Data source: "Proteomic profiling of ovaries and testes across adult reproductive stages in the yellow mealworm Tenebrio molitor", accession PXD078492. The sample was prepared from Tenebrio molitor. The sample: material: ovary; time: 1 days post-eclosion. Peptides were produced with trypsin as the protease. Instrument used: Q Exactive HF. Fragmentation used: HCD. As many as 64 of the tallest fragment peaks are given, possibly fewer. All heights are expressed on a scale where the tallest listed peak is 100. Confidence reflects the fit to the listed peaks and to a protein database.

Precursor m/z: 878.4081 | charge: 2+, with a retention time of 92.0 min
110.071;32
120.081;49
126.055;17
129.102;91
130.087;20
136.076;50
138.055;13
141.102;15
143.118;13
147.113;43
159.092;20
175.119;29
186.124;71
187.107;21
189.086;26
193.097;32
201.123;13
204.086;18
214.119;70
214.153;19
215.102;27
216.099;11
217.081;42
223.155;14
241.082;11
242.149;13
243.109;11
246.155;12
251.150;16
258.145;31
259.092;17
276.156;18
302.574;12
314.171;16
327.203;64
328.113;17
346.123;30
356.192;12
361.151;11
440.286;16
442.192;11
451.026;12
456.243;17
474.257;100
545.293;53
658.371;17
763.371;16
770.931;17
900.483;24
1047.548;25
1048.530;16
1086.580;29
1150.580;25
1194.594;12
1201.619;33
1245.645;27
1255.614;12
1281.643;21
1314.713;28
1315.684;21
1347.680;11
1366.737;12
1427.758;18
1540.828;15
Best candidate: SEEESFFNQIAPTEK, 0.99
PTMs: none | Formula: C77H114N18O29 | Precursor mass error: +1.0 ppm | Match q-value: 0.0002 | Taxon: Tenebrio molitor | Precursor neutral mass: 1754.802 Da | Order not shown by the fragments: S1-E2, N8-Q9, P12-T13
Fragment ions: 120.08 immonium F, 129.10 y1-H2O+, 130.09 y1-NH3+, 147.11 y1+, 189.09 a2+, 217.08 b2+, 258.15 y2-H2O+, 276.16 y2+, 328.11 b3-H2O+, 346.12 b3+, 356.19 int(NQI), 456.24 y4-H2O+, 474.26 y4+, 545.29 y5+, 658.37 y6+, 900.48 y8+, 1047.55 y9+, 1194.59 y10+, 1281.64 y11+